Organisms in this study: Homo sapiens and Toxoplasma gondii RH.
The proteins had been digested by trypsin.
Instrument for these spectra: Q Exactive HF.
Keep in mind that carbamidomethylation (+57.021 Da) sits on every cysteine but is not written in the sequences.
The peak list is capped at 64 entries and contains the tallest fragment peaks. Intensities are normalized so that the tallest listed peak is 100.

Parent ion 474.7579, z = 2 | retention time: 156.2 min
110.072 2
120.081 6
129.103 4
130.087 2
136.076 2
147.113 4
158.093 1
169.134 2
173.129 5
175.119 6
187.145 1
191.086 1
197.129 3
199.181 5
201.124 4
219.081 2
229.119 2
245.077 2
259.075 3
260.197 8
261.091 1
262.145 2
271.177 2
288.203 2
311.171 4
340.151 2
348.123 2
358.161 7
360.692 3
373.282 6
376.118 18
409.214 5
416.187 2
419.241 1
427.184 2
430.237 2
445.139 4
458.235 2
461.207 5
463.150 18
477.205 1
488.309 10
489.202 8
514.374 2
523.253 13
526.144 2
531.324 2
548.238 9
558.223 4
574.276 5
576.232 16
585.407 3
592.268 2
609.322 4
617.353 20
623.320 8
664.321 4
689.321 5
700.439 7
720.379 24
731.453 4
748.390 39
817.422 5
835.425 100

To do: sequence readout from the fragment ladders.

The precursor ion at m/z 474.7579 carries charge 2+, so its neutral mass is 947.501 Da.

For the y series, read from the C-terminus and start from water plus a proton (19.018):
y1 147.113: +128.095 = K
y2 260.197: +113.084 = L/I
y3 373.282: +113.085 = L/I
y4 488.309: +115.027 = D
y5 617.353: +129.044 = E
y6 748.390: +131.037 = M
y7 835.425: +87.035 = S
Final y -> MH+: 113.08 = L/I

b series, read from the N-terminus, beginning at a proton (1.007):
b2 201.124: +200.117 = a gap that could be L/I + S, or T + V
b4 461.207: +260.083 = a gap that could be E + M
b5 576.232: +115.025 = D
b6 689.321: +113.089 = L/I
From the last b ion up to MH+ less water: 241.18 = a gap that could be K + L/I

Result: LSMEDLLK, 947.500 Da (calculated). Telling L from I takes more than these masses.

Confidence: 0.99
Fragment ions:
| m/z | ion |
|---|---|
| 129.103 | y1-H2O |
| 130.087 | y1-NH3 |
| 147.113 | y1 |
| 173.129 | a2 |
| 191.086 | int SM-CO |
| 201.124 | b2 |
| 219.081 | int SM |
| 229.119 | int DL |
| 245.077 | int ED |
| 260.197 | y2 |
| 261.091 | int ME |
| 340.151 | int EDL-H2O |
| 348.123 | int SME |
| 358.161 | int EDL |
| 373.282 | y3 |
| 376.118 | int MED |
| 409.214 | y7-H2O 2+ |
| 461.207 | b4 |
| 463.150 | int SMED |
| 488.309 | y4 |
| 489.202 | int MEDL |
| 548.238 | a5 |
| 558.223 | b5-H2O |
| 576.232 | b5 |
| 617.353 | y5 |
| 689.321 | b6 |
| 748.390 | y6 |
| 817.422 | y7-H2O |
| 835.425 | y7 |